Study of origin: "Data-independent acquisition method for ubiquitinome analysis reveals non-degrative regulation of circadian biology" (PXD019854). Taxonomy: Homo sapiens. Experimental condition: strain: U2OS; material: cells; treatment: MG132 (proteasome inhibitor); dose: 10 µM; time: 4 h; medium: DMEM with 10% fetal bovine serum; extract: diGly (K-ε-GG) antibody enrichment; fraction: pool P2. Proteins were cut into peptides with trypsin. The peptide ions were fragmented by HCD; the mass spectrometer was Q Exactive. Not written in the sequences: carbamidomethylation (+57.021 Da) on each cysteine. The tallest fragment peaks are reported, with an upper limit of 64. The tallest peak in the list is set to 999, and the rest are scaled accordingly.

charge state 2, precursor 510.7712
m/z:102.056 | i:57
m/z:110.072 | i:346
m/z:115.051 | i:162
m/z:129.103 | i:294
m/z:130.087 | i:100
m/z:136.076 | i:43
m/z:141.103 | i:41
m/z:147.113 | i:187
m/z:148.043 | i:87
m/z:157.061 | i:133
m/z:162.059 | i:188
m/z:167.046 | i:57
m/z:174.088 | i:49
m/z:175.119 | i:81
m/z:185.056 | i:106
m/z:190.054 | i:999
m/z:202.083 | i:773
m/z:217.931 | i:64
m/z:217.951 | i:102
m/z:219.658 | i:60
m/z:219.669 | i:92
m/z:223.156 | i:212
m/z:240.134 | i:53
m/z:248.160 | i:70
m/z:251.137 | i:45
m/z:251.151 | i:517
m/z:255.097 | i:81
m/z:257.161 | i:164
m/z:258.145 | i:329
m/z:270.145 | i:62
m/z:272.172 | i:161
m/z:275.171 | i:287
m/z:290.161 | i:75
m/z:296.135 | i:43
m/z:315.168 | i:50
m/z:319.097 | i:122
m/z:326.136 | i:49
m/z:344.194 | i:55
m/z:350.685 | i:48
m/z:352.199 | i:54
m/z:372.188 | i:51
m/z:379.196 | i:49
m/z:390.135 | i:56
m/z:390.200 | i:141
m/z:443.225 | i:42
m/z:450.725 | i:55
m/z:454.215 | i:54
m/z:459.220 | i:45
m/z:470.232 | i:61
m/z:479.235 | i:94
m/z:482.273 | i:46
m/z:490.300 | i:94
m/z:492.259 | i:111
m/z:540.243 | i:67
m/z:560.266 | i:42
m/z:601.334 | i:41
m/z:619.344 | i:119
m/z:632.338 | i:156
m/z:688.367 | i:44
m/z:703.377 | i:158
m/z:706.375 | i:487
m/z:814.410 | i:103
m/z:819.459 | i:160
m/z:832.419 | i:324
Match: SNISEK[+114.0429]TK (prob. 0.99)
Modified residues: a diglycine remnant of ubiquitin on K6; Error: +3.0 ppm; Share of listed intensity explained: 30%; Bonds covered: 6 of 7; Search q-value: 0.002; From protein: Kinetochore protein Nuf2 (NUF2, Q9BZD4); Protein positions: 214-221; Residues whose order the peaks leave open: S1-N2
Assigned peaks: 102.056 is imm(E), 129.103 is y1-H2O, 130.087 is y1-NH3, 147.113 is y1, 174.088 is a2, 185.056 is b2-NH3, 202.083 is b2, 248.160 is y2, 315.168 is b3, 459.220 is int(SEK[+114.0429]), 490.300 is y3, 560.266 is int(SEK[+114.0429]T), 601.334 is y4-H2O, 619.344 is y4, 688.367 is y5-H2O, 706.375 is y5, 819.459 is y6